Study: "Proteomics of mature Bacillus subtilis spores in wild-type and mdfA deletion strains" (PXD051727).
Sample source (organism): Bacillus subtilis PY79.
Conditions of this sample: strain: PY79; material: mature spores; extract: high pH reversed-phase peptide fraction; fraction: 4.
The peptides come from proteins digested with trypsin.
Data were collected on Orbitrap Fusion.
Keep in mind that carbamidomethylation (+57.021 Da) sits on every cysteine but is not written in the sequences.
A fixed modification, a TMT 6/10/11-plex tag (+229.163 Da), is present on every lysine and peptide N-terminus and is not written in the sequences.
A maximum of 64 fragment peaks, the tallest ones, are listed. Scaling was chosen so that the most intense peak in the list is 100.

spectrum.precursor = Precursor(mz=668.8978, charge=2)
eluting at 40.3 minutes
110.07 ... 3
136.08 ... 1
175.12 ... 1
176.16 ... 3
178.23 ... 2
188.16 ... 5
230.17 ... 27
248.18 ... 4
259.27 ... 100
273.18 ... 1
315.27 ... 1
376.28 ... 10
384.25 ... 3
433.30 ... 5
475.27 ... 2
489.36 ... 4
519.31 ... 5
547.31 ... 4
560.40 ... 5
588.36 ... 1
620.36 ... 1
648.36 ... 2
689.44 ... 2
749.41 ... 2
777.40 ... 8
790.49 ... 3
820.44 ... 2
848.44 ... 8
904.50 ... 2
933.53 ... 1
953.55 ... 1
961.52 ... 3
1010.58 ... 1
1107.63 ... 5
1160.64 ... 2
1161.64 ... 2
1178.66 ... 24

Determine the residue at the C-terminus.
Residue: lysine (K).

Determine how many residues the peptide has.
Number of residues: 8.

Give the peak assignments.
230.17,tag ion
376.28,y_1
489.36,y_2
519.31,b_3
560.40,y_3
620.36,a_4
648.36,b_4
689.44,y_4
749.41,a_5
777.40,b_5
820.44,a_6
848.44,b_6
933.53,a_7
961.52,b_7

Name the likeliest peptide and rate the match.
#1 AAFEEAIK (99%)

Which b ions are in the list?
b3, b4, b5, b6 and b7.

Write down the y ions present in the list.
y1, y2, y3 and y4.

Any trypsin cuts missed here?
Zero missed sites.